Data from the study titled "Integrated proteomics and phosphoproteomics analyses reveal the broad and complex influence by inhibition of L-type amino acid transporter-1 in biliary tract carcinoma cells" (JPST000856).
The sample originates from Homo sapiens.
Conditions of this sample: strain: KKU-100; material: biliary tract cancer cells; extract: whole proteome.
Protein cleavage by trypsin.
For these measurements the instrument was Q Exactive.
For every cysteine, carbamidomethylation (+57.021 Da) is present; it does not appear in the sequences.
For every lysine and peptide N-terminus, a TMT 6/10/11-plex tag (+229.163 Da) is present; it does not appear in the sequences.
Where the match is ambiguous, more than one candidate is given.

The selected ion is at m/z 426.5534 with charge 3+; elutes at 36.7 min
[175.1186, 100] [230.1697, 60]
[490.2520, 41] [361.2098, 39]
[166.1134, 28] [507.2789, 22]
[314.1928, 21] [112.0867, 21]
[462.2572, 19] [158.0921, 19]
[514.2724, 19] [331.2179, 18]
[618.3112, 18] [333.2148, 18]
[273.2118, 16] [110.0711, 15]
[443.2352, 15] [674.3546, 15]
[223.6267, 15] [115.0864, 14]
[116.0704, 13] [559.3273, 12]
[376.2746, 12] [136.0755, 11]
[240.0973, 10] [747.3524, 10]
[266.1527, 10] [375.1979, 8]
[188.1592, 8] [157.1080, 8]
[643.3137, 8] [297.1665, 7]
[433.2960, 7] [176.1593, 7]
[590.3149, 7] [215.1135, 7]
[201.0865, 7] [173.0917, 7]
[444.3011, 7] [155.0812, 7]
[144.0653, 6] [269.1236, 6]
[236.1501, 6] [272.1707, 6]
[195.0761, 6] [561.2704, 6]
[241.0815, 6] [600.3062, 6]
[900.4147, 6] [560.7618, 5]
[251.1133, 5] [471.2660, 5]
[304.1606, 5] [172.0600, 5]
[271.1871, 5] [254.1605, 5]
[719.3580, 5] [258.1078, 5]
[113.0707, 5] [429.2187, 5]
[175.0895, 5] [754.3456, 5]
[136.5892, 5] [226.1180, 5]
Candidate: MEQEAERR, probability 0.99
Formula: C48[13C]4H89N16[15N]O18S | Error: -1.0 ppm | Intensity explained: 62% | Backbone bonds with an ion: 6 of 7 | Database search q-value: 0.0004 | Protein's organism: Homo sapiens | Order not fixed by the main ion series: A5-E6
Assigned peaks: 175.1186 [y1], 230.1697 [tag ion], 490.2520 [b2], 361.2098 [b1], 166.1134 [y2++], 314.1928 [y2-NH3], 112.0867 [imm R-NH3], 462.2572 [a2], 158.0921 [y1-NH3], 514.2724 [y4-NH3], 331.2179 [y2], 618.3112 [b3], 333.2148 [a1], 443.2352 [y3-NH3], 240.0973 [internal EQ-H2O], 747.3524 [b4], 266.1527 [y4++], 157.1080 [y1-H2O], 643.3137 [y5-NH3], 590.3149 [a3], 201.0865 [internal EA], 173.0917 [internal EA-CO], 900.4147 [y7-NH3], 719.3580 [a4], 258.1078 [internal EQ]